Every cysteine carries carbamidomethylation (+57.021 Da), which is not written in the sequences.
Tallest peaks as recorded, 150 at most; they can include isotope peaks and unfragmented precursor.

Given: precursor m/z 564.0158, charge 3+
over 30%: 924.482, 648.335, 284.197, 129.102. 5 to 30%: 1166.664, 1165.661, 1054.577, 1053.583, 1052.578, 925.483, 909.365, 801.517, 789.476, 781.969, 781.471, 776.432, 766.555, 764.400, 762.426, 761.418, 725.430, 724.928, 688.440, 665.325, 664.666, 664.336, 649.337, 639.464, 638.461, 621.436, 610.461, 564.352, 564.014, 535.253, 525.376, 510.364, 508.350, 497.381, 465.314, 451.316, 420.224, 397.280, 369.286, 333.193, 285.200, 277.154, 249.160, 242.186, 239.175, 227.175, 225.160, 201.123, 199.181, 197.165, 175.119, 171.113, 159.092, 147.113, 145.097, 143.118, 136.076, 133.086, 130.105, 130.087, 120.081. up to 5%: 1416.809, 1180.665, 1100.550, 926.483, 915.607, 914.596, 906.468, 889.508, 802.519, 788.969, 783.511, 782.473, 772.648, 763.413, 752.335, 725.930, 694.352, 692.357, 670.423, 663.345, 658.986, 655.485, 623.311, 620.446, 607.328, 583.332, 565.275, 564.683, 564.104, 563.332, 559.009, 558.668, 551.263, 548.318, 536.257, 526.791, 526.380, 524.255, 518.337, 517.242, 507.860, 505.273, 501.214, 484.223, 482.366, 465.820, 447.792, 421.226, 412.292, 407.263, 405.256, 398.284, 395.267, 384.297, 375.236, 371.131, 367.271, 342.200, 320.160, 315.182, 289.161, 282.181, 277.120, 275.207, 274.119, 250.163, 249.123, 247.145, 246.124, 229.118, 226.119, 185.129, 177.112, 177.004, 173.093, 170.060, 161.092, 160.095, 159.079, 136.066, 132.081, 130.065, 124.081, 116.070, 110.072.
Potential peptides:
  KLGLLLKYILDSWK	confident, 99%
Modifications: none; Monoisotopic mass: 1689.0229 Da; Error: +1.6 ppm; Matched intensity: 74%; Bonds covered: 12 of 13; From protein: Interferon-inducible GTPase 5 (IRGC, Q6NXR0); Protein positions: 443-456; Protein's organism: Homo sapiens; Precursor neutral mass: 1689.026 Da
Marked peaks: y1-H2O = 129.102; y1-NH3 = 130.087; y1-H2O isotope = 130.105; imm. Y = 136.076; internal LG-CO = 143.118; y1 = 147.113; imm. W = 159.092; imm. W isotope = 160.095; internal LG = 171.113; internal LL-CO = 199.181; internal LD-CO = 201.123; b2-NH3 = 225.160; internal LL = 227.175; internal LD = 229.118; b2 = 242.186; internal SW-CO = 246.124; internal YI-CO = 249.160; internal YI-CO isotope = 250.163; internal SW = 274.119; internal YI = 277.154; b3-NH3 = 282.181; internal LGL = 284.197; internal LGL isotope = 285.200; y2-H2O = 315.182; y2 = 333.193; internal ILD = 342.200; a4 = 384.297; b4-NH3 = 395.267; internal LGLL = 397.280; internal LGLL isotope = 398.284; b4 = 412.292; y3 = 420.224; y3 isotope = 421.226; b8++ = 465.314; b8++ isotope = 465.820; a5 = 497.381; b5-NH3 = 508.350; y4-H2O = 517.242; internal LLKY = 518.337; b5 = 525.376; b5 isotope = 526.380; y8++ = 526.791; y4 = 535.253; y4 isotope = 536.257; precursor+++ = 564.014; precursor+++ isotope = 564.352; precursor+++ 2nd isotope = 564.683; y9++ = 583.332; a6 = 610.461; b6-H2O = 620.446; b6-NH3 = 621.436; b6 = 638.461; b6 isotope = 639.464; y5 = 648.335; y5 isotope = 649.337; b12-H2O++ = 670.423; y12++ = 724.928; y12++ isotope = 725.430; y12++ 2nd isotope = 725.930; y6 = 761.418; y6 isotope = 762.426; b7 = 766.555; y13++ = 781.471; y13++ isotope = 781.969; y13++ 2nd isotope = 782.473; y7-H2O = 906.468; y7 = 924.482; y7 isotope = 925.483; y7 2nd isotope = 926.483; y8 = 1052.578; y8 isotope = 1053.583; y8 2nd isotope = 1054.577; y9 = 1165.661; y9 isotope = 1166.664

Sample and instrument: The sample analysed here came from Homo sapiens. Protein cleavage by trypsin. Fragmentation was done with HCD.